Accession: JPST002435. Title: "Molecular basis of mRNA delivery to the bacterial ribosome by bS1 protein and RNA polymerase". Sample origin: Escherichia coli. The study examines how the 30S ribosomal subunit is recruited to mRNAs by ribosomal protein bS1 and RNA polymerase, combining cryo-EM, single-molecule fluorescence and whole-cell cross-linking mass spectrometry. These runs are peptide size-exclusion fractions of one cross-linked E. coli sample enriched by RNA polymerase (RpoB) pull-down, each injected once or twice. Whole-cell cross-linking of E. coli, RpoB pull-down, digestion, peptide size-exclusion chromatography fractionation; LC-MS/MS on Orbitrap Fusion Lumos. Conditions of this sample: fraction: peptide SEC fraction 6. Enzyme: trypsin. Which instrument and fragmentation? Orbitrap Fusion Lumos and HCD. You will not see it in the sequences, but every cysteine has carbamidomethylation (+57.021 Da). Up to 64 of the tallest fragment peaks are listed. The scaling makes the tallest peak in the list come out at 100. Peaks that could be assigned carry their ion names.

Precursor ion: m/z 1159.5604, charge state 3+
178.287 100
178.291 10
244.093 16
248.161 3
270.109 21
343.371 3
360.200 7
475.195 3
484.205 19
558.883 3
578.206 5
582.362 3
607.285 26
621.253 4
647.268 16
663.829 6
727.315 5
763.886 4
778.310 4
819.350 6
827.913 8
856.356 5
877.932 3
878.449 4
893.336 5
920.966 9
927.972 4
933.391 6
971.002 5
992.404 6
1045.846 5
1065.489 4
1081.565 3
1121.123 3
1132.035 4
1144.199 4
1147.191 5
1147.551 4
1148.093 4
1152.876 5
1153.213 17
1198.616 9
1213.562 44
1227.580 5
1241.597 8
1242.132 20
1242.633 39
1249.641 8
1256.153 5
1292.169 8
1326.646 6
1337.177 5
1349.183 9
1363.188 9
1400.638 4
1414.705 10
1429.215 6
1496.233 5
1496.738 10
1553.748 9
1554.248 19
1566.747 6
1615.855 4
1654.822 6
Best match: unknown
Neutral mass: 3475.659 Da